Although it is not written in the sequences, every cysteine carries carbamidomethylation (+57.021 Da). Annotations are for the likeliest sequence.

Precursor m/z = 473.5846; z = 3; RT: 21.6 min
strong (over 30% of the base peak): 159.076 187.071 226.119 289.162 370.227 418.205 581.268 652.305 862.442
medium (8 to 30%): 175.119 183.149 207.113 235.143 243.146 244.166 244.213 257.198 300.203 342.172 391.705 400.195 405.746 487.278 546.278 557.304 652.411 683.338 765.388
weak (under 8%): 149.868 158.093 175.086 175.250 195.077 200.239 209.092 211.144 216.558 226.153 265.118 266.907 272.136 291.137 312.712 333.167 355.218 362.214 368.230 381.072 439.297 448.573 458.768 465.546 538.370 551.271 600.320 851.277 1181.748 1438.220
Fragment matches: 175.119 y1 +R; 289.162 y3 +GG; 418.205 y4 +E; 581.268 y5 +Y; 291.137 y5²⁺; 652.305 y6 +A; 765.388 y7 +I; 862.442 y8 +P; 187.071 b2 +GE; 557.304 b5 +NKK; 158.093 y1-NH3; 272.136 y3-NH3; 400.195 y4-H2O; 159.076 a2; 183.149 int PI-CO; 211.144 int PI; 226.153 int KP; 243.146 int NK; 257.198 int KK
Candidate: GENKKPIAYEGGR (99%)
Modifications: none; Molecular formula: C61H99N19O20; Calculated mass: 1417.7314 Da; Mass error: +0.4 ppm; Order not fixed by the main ion series: G1-E2, N3-K5

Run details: Source organism: Entamoeba histolytica HM-1:IMSS. Recorded for this sample: strain: HM-1:IMSS; material: trophozoites; genotype: empty vector (pEhEx-HA mock); treatment: DSP crosslinking; medium: BIS medium; extract: anti-HA co-immunoprecipitation eluate. The proteins had been digested by trypsin. Spectrometer: Orbitrap Fusion Lumos.